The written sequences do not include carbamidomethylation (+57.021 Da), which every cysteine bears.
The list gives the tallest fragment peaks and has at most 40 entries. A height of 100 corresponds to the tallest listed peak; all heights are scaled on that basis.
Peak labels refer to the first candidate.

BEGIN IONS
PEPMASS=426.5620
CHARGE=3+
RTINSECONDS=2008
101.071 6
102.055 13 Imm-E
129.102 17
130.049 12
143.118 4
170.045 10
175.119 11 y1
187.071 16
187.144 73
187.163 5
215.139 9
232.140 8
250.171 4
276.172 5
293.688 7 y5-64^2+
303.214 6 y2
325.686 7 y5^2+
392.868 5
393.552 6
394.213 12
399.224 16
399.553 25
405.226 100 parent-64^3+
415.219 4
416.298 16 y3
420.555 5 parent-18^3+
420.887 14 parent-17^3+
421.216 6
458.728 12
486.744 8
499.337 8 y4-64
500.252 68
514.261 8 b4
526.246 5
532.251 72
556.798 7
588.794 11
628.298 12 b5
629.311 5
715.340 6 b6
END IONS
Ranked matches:
* LRDENSM[Oxidation]LKR, probable
Matched intensity: 33%; Bond coverage: 6 of 9; Neutral mass: 1276.664 Da; Residues the ladder does not order: L1-E4

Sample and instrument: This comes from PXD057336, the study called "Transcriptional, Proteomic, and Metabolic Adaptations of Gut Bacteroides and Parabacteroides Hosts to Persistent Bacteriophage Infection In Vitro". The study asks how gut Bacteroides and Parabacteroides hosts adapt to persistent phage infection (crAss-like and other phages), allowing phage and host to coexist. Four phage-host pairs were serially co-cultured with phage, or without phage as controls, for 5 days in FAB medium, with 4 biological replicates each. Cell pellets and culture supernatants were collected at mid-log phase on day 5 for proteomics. Proteolysis: trypsin. The measurements used Orbitrap Exploris 480 as the mass spectrometer and HCD for fragmentation.